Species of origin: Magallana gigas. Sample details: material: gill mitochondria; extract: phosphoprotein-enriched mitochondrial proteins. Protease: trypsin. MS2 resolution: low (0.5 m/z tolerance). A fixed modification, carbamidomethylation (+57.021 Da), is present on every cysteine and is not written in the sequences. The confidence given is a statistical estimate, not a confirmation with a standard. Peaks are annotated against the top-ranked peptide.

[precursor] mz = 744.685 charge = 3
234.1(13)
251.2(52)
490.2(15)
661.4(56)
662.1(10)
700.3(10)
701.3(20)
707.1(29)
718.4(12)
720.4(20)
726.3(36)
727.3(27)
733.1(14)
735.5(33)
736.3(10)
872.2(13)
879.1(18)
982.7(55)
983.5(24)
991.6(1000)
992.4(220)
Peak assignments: 991.6 [y18²⁺], 707.1 [y19³⁺], 251.2 [b2], 982.7 [y18-H2O²⁺]
Candidate peptides: {"LHPQTSETSSKENSTDSVER": "60%", "other": "40%"}
Precursor neutral mass: 2231.033 Da